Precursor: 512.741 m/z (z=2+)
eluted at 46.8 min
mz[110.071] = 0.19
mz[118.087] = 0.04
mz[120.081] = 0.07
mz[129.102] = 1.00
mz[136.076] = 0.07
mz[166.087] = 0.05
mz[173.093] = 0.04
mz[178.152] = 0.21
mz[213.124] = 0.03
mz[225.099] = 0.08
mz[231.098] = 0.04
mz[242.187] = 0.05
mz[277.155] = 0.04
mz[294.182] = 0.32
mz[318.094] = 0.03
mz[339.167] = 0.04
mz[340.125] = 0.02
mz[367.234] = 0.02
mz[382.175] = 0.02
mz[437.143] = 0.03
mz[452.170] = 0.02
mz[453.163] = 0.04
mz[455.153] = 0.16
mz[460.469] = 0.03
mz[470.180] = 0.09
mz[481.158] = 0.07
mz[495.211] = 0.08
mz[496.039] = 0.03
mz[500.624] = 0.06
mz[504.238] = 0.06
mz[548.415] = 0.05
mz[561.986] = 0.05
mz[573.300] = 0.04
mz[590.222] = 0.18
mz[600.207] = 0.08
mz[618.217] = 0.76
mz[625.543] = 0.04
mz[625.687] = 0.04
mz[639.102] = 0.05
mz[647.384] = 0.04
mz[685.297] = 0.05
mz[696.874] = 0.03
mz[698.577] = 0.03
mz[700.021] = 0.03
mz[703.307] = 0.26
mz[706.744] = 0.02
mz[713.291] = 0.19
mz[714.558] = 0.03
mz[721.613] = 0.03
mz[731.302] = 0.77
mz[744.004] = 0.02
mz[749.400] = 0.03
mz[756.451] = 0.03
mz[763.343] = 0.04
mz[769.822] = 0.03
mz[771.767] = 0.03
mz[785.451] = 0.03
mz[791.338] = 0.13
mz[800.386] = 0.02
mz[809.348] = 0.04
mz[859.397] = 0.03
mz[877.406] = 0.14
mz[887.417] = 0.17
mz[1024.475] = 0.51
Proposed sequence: HSDDYIKF, probability 99%
Mods: none | Theoretical neutral mass: 1023.4662 Da | Share of listed intensity explained: 59% | Bonds covered: 7 of 7 | From protein: Histone deacetylase 1 (HDAC1, Q13547) | Residues: 68-75 | Neutral mass: 1023.467 Da | Order not shown by the fragments: none
Interpreted peaks:
mz[110.071] = 0.19 immonium H
mz[118.087] = 0.04 ?
mz[120.081] = 0.07 immonium F
mz[129.102] = 1.00 ?
mz[136.076] = 0.07 immonium Y
mz[166.087] = 0.05 y1
mz[173.093] = 0.04 ?
mz[178.152] = 0.21 ?
mz[213.124] = 0.03 ?
mz[225.099] = 0.08 b2
mz[231.098] = 0.04 ?
mz[242.187] = 0.05 int IK
mz[277.155] = 0.04 y2-NH3
mz[294.182] = 0.32 y2
mz[318.094] = 0.03 int SDD
mz[339.167] = 0.04 ?
mz[340.125] = 0.02 b3
mz[367.234] = 0.02 ?
mz[382.175] = 0.02 ?
mz[437.143] = 0.03 b4-H2O
mz[452.170] = 0.02 ?
mz[453.163] = 0.04 ?
mz[455.153] = 0.16 b4
mz[460.469] = 0.03 ?
mz[470.180] = 0.09 ?
mz[481.158] = 0.07 int SDDY
mz[495.211] = 0.08 ?
mz[496.039] = 0.03 ?
mz[500.624] = 0.06 ?
mz[504.238] = 0.06 ?
mz[548.415] = 0.05 ?
mz[561.986] = 0.05 ?
mz[573.300] = 0.04 ?
mz[590.222] = 0.18 a5
mz[600.207] = 0.08 b5-H2O
mz[618.217] = 0.76 b5
mz[625.543] = 0.04 ?
mz[625.687] = 0.04 ?
mz[639.102] = 0.05 ?
mz[647.384] = 0.04 ?
mz[685.297] = 0.05 ?
mz[696.874] = 0.03 ?
mz[698.577] = 0.03 ?
mz[700.021] = 0.03 ?
mz[703.307] = 0.26 a6
mz[706.744] = 0.02 ?
mz[713.291] = 0.19 b6-H2O
mz[714.558] = 0.03 ?
mz[721.613] = 0.03 ?
mz[731.302] = 0.77 b6
mz[744.004] = 0.02 ?
mz[749.400] = 0.03 ?
mz[756.451] = 0.03 ?
mz[763.343] = 0.04 ?
mz[769.822] = 0.03 ?
mz[771.767] = 0.03 ?
mz[785.451] = 0.03 ?
mz[791.338] = 0.13 ?
mz[800.386] = 0.02 y6
mz[809.348] = 0.04 ?
mz[859.397] = 0.03 b7
mz[877.406] = 0.14 ?
mz[887.417] = 0.17 y7
mz[1024.475] = 0.51 precursor

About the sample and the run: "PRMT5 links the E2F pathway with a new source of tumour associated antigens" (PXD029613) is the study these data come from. This one is from Homo sapiens. Peptides analyzed as is, no protease digest. Spectra were acquired on Orbitrap Fusion Lumos.